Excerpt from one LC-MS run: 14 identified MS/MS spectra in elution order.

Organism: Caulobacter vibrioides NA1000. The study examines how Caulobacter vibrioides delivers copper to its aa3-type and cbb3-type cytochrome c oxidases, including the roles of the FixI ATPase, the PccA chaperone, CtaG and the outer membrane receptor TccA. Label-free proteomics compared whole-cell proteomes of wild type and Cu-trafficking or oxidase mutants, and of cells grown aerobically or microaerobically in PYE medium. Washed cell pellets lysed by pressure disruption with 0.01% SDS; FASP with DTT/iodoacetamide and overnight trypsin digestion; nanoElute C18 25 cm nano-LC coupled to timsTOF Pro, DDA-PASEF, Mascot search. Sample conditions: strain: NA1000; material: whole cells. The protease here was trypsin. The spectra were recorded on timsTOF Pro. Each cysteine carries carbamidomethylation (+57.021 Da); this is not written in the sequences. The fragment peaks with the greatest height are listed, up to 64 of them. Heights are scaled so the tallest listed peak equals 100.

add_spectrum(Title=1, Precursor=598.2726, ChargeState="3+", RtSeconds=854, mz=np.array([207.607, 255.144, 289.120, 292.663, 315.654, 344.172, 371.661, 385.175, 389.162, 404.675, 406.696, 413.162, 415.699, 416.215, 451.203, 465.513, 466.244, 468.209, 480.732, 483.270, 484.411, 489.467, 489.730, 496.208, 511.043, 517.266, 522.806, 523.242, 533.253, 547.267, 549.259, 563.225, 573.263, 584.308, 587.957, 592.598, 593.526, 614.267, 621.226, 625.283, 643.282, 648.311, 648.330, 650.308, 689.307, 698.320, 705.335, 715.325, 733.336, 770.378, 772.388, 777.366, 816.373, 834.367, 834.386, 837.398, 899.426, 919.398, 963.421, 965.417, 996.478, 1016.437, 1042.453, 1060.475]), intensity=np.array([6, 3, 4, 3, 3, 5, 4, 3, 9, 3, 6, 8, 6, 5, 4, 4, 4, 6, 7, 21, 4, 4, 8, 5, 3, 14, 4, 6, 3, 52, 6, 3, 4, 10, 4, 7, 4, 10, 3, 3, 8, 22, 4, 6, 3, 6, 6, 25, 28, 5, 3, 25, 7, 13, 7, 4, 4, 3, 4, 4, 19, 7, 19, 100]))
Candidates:
1. TDKTDTAPEGETPM(ox)QR (90%)
Theoretical neutral mass: 1791.7945 Da
Observed mass: 1791.796 Da
Fragment matches: {"y9+": 1060.475, "y4+": 547.267, "b7+": 733.336, "y6+": 777.366, "b7-H2O+": 715.325, "y5+": 648.311, "y4-CH4SO+": 483.270, "y9-CH4SO+": 996.478, "y9-H2O+": 1042.453, "b10+": 1016.437, "y7-H2O+": 816.373, "prec-NH3+++": 592.598, "y7+": 834.386, "b8-H2O++": 406.696, "b8++": 415.699, "y7-CH4SO+": 770.378, "b11++": 573.263, "y8+": 963.421, "y8-CH4SO+": 899.426, "internal DTAP": 385.175, "y5-H2O++": 315.654}

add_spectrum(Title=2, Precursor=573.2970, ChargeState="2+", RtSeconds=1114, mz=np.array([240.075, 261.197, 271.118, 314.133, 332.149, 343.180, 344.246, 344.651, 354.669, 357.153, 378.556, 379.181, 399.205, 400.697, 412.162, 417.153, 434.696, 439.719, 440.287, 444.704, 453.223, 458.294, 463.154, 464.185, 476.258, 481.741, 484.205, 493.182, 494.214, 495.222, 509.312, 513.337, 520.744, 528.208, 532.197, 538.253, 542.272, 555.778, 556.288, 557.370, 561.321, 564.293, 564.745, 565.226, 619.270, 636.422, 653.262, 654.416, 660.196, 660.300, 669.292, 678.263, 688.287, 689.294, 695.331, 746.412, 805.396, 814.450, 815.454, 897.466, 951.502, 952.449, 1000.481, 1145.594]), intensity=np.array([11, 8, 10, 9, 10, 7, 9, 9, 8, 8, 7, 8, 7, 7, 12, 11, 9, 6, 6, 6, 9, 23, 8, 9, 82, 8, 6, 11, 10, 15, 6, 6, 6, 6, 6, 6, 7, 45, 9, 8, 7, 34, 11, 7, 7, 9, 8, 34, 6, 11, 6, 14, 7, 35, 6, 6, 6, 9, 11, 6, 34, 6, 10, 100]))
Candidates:
1. GHHCPVPTLK (99%)
Theoretical neutral mass: 1144.5811 Da
Observed mass: 1144.579 Da
Fragment matches: {"y8++": 476.258, "prec-H2O++": 564.293, "y6+": 654.416, "y8+": 951.502, "y4+": 458.294, "a6+": 660.300, "internal HCPV": 494.214, "b3+": 332.149, "y7+": 814.450, "b8-H2O++": 434.696, "b3-H2O+": 314.133, "b6++": 344.651, "y5+": 557.370, "b6+": 688.287, "y4-H2O+": 440.287}

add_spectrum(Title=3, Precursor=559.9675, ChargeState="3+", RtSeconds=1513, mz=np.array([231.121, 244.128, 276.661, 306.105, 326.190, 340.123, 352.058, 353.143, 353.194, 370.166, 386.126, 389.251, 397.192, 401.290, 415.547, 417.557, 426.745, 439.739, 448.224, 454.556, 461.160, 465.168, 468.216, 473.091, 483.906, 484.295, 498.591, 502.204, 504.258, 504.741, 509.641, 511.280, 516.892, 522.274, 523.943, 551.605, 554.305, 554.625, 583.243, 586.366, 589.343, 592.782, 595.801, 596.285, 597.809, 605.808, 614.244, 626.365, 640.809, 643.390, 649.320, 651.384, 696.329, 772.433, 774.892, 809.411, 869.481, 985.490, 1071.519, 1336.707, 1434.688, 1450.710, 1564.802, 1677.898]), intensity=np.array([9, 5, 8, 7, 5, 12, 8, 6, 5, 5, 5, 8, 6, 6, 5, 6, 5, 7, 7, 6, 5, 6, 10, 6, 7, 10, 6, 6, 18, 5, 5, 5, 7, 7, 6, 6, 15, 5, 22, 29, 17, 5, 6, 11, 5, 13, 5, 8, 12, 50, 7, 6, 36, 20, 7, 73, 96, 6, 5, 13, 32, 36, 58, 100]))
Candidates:
1. ILDKHSDPEGNALLR (99%)
Theoretical neutral mass: 1676.8846 Da
Observed mass: 1676.881 Da
Fragment matches: {"prec+": 1677.898, "y8+": 869.481, "b7+": 809.411, "y14+": 1564.802, "y6+": 643.390, "y13-NH3+": 1434.688, "y5+": 586.366, "y7+": 772.433, "b5-H2O+": 589.343, "y12+": 1336.707, "internal HSD": 340.123, "y11-NH3++": 596.285, "y6-NH3+": 626.365, "y14+++": 522.274, "y11-H2O++": 595.801, "y3+": 401.290, "internal KHS": 353.194, "internal DK": 244.128}

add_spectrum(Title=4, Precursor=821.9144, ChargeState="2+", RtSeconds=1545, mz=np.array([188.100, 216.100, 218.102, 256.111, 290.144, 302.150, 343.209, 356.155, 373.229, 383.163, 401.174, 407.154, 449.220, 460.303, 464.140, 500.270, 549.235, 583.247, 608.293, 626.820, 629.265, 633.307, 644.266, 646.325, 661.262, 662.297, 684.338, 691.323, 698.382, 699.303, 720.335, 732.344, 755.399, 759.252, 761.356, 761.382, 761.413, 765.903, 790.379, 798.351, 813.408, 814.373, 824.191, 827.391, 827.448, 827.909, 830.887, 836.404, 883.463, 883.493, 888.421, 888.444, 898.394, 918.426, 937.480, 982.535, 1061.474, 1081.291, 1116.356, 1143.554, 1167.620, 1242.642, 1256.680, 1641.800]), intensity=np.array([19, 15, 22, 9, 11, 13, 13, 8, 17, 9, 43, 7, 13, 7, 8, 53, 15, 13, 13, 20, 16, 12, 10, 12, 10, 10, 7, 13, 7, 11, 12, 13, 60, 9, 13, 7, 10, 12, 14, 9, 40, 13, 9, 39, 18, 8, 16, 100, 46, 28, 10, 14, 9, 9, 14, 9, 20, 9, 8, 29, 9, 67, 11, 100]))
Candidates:
1. NTGQPYVGAGPTPVER (90%)
Theoretical neutral mass: 1641.8111 Da
Observed mass: 1641.814 Da
Fragment matches: {"y12+": 1242.642, "y7+": 755.399, "y9+": 883.463, "b4+": 401.174, "prec-NH3++": 813.408, "b12+": 1143.554, "a2+": 188.100, "b2+": 216.100, "b9+": 888.421, "b6-NH3+": 644.266, "b4-H2O+": 383.163, "y10+": 982.535, "y6+": 698.382}

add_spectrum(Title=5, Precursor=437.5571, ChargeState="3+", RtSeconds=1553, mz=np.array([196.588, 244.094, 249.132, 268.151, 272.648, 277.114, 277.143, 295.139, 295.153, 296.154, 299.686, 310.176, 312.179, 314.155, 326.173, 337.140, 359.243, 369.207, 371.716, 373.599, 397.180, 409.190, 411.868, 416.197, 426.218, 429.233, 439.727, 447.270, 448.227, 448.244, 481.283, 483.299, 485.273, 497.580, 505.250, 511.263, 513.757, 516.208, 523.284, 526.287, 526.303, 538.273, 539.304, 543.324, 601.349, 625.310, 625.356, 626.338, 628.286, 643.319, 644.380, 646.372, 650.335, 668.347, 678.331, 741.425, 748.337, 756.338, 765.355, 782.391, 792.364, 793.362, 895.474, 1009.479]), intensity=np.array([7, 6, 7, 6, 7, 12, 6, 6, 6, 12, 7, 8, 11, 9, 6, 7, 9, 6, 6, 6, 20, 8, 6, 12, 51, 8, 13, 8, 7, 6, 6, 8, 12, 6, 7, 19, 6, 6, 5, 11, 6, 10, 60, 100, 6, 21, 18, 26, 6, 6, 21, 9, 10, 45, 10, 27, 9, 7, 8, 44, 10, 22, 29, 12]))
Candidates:
1. QGVMINELNHR (99%)
Theoretical neutral mass: 1309.6561 Da
Observed mass: 1309.649 Da
Fragment matches: {"y4+": 539.304, "y3+": 426.218, "y5+": 668.347, "y6+": 782.391, "y7+": 895.474, "b6-H2O+": 625.310, "b5-H2O+": 511.263, "y7-NH3++": 439.727, "b4+": 416.197, "y8-NH3+": 1009.479, "y2+": 312.179, "y5-H2O+": 650.335, "y3-NH3+": 409.190, "y6-NH3+": 765.355, "y8-NH3++": 505.250, "y8++": 513.757, "b6+": 643.319, "internal NE": 244.094, "y7++": 448.244, "y2-NH3+": 295.153}

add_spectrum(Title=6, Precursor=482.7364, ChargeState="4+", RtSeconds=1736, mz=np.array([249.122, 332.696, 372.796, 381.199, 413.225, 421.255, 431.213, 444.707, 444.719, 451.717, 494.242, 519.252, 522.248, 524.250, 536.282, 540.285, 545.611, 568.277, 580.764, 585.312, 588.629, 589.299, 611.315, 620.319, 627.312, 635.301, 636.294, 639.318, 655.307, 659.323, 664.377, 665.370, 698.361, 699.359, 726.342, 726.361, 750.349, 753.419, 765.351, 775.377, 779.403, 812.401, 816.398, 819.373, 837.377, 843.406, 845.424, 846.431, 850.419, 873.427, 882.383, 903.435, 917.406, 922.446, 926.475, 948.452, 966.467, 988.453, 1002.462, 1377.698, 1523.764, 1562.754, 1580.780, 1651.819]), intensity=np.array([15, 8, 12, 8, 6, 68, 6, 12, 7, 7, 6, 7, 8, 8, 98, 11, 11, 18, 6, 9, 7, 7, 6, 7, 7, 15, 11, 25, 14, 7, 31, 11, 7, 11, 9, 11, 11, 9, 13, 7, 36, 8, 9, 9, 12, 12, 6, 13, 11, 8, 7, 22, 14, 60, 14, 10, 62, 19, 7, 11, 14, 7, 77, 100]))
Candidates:
1. FEAGQRPESFDKDFVR (99%)
Theoretical neutral mass: 1926.9224 Da
Observed mass: 1926.916 Da
Fragment matches: {"y14+": 1651.819, "y4+": 536.282, "y13+": 1580.780, "y3+": 421.255, "y6+": 779.403, "y5+": 664.377, "a2+": 249.122, "y12+": 1523.764, "y7+": 926.475, "y11-H2O+": 1377.698, "b14-NH3++": 819.373, "y5++": 332.696, "y6-H2O++": 381.199, "y13-H2O+": 1562.754, "y11++": 698.361, "b9+": 1002.462, "y4-NH3+": 519.252, "internal AGQR": 413.225}

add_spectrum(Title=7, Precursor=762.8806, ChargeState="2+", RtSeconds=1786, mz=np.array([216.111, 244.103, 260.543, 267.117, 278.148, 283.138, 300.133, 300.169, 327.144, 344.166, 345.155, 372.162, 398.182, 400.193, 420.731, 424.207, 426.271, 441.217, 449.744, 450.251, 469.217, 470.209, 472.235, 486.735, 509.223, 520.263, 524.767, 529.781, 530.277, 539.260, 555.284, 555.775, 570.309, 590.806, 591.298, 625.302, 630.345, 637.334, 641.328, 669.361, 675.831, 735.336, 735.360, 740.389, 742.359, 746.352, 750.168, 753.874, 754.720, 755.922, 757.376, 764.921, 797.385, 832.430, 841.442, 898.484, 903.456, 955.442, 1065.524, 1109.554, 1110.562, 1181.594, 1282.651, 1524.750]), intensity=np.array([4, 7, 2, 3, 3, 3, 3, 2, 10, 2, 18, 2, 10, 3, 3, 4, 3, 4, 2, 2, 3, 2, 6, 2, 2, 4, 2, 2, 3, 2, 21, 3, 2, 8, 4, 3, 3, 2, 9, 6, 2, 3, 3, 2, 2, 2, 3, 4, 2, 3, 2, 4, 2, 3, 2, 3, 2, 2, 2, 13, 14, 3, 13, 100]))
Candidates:
1. GWTAPDKNTLYMK (90%)
Theoretical neutral mass: 1523.7442 Da
Observed mass: 1523.747 Da
Fragment matches: {"prec+": 1524.750, "y9++": 555.284, "b3+": 345.155, "y9+ 13C": 1110.562, "y9+": 1109.554, "b4-H2O+": 398.182, "b3-H2O+": 327.144, "y11++": 641.328, "y10++": 590.806, "b2+": 244.103, "prec-H2O++": 753.874, "a2+": 216.111, "y3+": 441.217, "y2+": 278.148, "y5-H2O+": 637.334}

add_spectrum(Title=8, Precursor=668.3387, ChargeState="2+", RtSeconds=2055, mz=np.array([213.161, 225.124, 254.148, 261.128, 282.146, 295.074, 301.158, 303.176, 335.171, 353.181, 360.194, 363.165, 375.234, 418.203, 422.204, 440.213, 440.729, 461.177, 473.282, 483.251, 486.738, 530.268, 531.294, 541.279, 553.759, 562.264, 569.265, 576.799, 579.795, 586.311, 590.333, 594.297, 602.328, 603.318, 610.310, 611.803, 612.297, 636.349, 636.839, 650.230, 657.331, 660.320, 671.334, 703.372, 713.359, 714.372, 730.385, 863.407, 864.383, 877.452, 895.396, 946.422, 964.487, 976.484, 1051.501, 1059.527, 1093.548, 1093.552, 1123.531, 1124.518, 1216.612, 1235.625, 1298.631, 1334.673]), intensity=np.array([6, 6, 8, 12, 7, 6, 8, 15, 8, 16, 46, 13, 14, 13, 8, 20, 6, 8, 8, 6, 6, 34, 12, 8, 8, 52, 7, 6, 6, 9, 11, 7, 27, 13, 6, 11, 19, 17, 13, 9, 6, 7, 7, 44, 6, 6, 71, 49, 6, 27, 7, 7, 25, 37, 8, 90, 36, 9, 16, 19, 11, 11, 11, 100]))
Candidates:
1. LVM(ox)LCNDVSLR (90%)
Theoretical neutral mass: 1334.6686 Da
Observed mass: 1334.663 Da
Fragment matches: {"y9-CH4SO+": 1059.527, "y9++": 562.264, "y7+": 863.407, "b3+": 360.194, "y6+": 703.372, "y8+": 976.484, "y9-CH4SO++": 530.268, "y9+": 1123.531, "y3+": 375.234, "y10++": 611.803, "y9-NH3++": 553.759, "b4+": 473.282, "b2+": 213.161}
Probably mixed in: ELGASFQALDQR (2+, m/z 667.84): y2+ 303.176, y3+ 418.203, y5+ 602.328, y6+ 730.385, y7+ 877.452, y8+ 964.487

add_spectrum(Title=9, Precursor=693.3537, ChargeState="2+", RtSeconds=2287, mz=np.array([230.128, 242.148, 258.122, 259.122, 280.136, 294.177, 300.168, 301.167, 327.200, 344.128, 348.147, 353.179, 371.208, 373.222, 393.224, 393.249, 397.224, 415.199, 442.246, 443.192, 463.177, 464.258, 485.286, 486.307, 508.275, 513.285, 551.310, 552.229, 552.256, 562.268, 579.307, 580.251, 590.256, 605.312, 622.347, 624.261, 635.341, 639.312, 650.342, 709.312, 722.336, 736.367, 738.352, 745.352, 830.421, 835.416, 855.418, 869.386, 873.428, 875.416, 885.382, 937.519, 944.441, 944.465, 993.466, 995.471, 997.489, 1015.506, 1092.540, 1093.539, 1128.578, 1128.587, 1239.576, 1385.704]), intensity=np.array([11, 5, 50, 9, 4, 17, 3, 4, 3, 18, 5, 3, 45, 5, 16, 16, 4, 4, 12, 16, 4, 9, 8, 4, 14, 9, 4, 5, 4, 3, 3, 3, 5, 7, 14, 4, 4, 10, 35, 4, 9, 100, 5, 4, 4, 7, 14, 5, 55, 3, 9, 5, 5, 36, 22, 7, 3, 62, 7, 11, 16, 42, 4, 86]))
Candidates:
1. AWLAAHPMDVFK (99%)
Theoretical neutral mass: 1384.6962 Da
Observed mass: 1384.693 Da
Fragment matches: {"y6+": 736.367, "prec+": 1385.704, "y9+": 1015.506, "y7+": 873.428, "b2+": 258.122, "b3+": 371.208, "y10+": 1128.587, "y8+": 944.465, "b6+": 650.342, "b9+": 993.466, "internal PMD": 344.128, "y2+": 294.177, "y3+": 393.249, "internal PMDV": 443.192, "internal LAAH": 393.224, "a6+": 622.347, "y4+": 508.275, "y7-H2O+": 855.418, "b4+": 442.246, "a2+": 230.128, "y5+": 639.312, "b5+": 513.285, "a5+": 485.286, "b10+": 1092.540, "b11+": 1239.576, "internal WL": 300.168, "y9-H2O+": 997.489}

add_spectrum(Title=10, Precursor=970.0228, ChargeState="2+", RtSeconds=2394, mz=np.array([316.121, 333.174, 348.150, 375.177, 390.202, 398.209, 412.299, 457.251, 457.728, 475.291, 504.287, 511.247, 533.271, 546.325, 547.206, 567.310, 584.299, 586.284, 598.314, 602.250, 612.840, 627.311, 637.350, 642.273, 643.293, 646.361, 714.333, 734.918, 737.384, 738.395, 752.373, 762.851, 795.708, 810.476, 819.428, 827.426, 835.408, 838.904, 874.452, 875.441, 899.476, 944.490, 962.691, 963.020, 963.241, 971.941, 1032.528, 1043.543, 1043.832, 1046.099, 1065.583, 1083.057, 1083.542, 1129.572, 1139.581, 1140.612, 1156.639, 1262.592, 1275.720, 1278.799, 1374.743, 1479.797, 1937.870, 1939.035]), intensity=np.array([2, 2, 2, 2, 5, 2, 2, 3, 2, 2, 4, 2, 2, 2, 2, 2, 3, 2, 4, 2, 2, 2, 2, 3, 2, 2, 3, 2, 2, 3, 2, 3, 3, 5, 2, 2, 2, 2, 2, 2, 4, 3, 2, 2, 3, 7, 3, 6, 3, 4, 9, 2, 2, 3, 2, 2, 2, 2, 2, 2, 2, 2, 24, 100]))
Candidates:
1. FELLYAHPSAPPLGLGEK (90%)
Theoretical neutral mass: 1938.0251 Da
Observed mass: 1938.031 Da
Fragment matches: {"prec+": 1939.035, "y11+": 1065.583, "b3+": 390.202, "y8+": 810.476, "b10+": 1129.572, "b14-H2O++": 738.395, "y13++": 637.350, "b6+": 737.384, "y3+": 333.174, "b7+": 874.452}

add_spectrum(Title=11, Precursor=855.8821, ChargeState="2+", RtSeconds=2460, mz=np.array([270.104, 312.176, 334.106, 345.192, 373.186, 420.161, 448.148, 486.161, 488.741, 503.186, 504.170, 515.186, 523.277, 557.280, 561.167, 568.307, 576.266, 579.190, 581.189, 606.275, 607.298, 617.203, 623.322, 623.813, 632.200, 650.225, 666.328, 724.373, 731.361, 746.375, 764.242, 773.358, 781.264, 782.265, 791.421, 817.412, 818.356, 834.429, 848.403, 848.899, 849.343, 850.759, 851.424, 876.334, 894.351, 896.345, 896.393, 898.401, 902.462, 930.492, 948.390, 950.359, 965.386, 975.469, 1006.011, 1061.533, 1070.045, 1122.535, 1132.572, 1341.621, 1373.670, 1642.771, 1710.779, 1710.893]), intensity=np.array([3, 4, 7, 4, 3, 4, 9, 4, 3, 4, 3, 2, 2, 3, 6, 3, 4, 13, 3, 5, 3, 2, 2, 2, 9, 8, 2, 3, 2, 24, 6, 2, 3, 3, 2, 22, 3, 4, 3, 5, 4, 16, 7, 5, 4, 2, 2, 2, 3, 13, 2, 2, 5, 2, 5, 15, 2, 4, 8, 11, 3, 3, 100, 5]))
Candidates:
1. M(ox)DANMAMLAPEELMK (99%)
Theoretical neutral mass: 1709.7497 Da
Observed mass: 1709.750 Da
Fragment matches: {"y6+": 746.375, "y7+": 817.412, "y9+": 1061.533, "b5+": 579.190, "y8+": 930.492, "b4+": 448.148, "y10+": 1132.572, "b6+": 650.225, "b3+": 334.106, "b7-NH3+": 764.242, "b8-H2O+": 876.334, "b9+": 965.386, "b8+": 894.351, "b7+": 781.264, "y14-H2O++": 773.358}

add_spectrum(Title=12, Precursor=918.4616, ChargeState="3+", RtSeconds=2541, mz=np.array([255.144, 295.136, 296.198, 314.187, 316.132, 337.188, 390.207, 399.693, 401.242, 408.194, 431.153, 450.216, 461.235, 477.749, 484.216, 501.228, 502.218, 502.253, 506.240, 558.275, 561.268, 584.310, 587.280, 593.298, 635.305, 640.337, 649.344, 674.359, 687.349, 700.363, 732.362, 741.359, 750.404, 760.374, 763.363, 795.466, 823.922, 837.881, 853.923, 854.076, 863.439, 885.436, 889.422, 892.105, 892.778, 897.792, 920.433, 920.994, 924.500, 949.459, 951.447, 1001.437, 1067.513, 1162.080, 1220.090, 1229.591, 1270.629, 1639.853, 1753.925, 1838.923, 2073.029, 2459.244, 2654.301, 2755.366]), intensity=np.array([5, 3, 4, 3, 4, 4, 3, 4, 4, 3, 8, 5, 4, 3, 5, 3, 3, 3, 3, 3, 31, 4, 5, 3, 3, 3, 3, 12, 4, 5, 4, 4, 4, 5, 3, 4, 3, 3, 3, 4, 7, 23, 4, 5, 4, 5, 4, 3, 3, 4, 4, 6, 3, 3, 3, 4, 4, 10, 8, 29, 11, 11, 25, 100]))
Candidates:
1. VPVGTEVLEEDKETLIADLDHAGM(ox)R (90%)
Theoretical neutral mass: 2752.3589 Da
Observed mass: 2752.363 Da
Fragment matches: {"y24+": 2654.301, "y24+++": 885.436, "b15+": 1639.853, "y9+": 1001.437, "y5+": 587.280, "y4+": 450.216, "b8+": 795.466, "b3+": 296.198, "y22++": 1229.591, "y23-NH3++": 1270.629, "b9+": 924.500, "b12-NH3++": 640.337, "y9++": 501.228, "y7++": 408.194}

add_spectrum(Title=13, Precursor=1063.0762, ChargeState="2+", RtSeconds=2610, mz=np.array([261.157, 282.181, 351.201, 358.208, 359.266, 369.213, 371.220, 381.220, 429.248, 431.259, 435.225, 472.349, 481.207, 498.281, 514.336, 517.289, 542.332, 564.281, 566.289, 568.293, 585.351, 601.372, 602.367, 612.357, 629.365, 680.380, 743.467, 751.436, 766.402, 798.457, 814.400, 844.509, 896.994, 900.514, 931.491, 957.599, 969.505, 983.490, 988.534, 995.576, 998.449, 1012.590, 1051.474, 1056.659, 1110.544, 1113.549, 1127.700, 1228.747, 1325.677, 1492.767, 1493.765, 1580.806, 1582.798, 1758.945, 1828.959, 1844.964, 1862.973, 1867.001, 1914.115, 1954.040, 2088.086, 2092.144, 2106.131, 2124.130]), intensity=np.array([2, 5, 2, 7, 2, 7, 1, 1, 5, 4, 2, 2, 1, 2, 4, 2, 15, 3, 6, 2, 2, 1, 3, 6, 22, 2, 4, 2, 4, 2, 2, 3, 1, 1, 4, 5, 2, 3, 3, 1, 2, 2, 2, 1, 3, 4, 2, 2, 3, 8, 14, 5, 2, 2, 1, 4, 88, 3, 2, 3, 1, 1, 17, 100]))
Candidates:
1. AVYTFSNNTAVLTGDVILVK (90%)
Theoretical neutral mass: 2124.1467 Da
Observed mass: 2124.138 Da
Fragment matches: {"b18-NH3+": 1862.973, "y9+": 957.599, "y7+": 743.467, "y8+": 844.509, "b5-H2O+": 564.281, "b4+": 435.225, "y4+": 472.349, "b9+": 998.449, "y3+": 359.266, "y12+": 1228.747, "y18-NH3++": 969.505, "y11+": 1127.700, "b10-H2O+": 1051.474, "y10+": 1056.659}

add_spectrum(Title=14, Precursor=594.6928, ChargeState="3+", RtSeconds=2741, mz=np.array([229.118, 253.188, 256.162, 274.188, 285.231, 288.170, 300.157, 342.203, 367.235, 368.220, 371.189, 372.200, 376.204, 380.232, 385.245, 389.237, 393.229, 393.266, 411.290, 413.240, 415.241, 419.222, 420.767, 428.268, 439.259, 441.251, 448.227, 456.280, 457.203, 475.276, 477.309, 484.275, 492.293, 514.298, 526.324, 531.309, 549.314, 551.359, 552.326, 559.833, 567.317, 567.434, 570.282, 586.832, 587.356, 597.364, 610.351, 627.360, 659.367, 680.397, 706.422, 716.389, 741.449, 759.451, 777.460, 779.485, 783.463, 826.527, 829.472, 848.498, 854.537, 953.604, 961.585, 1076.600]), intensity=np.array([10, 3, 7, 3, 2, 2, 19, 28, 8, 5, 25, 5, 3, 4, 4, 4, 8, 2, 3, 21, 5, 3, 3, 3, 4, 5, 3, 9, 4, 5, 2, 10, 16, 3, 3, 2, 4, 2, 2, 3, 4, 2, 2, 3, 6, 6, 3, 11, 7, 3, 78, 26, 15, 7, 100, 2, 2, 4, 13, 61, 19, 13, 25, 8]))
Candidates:
1. KISLADLIVLGGAAAIEK (90%)
Theoretical neutral mass: 1781.0662 Da
Observed mass: 1781.057 Da
Fragment matches: {"y8+": 716.389, "b8+": 854.537, "b7+": 741.449, "y9+": 829.472, "b9+": 953.604, "y7+": 659.367, "y9++": 415.241, "y3+": 389.237, "y16+++": 514.298, "b6-H2O+": 610.351, "y5+": 531.309, "b9++": 477.309}